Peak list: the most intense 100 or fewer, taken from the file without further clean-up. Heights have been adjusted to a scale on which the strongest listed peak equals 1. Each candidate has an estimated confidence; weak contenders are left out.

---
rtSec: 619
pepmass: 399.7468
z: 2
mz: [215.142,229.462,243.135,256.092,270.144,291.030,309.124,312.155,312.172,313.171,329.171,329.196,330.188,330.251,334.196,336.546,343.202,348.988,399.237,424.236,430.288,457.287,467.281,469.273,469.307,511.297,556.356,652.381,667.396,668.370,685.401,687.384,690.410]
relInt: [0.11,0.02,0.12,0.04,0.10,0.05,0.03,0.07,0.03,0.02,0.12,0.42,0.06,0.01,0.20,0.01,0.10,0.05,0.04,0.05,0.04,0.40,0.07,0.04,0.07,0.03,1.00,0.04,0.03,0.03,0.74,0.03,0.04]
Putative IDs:
1) IEVKPGR: very strong, 99%
PTMs: none
Theoretical neutral mass: 797.4759 Da
Precursor error: +3.9 ppm
Share of listed intensity explained: 76%
Bonds covered: 4 of 6
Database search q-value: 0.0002
Source protein: mannose-1-phosphate guanylyltransferase (BruAb2_0834, Q577F7)
Species: Brucella abortus
Neutral mass: 797.479 Da
Marked peaks: 556.356 -> y5, 685.401 -> y6, 329.196 -> y3, 457.287 -> y4, 334.196 -> y6-H2O^2, 243.135 -> b2, 215.142 -> a2, 343.202 -> y6^2, 667.396 -> y6-H2O, 312.172 -> y3-NH3, 668.370 -> y6-NH3

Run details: Taxonomy: Brucella abortus. Digestion of the proteins employed trypsin. Spectra were acquired on timsTOF Pro.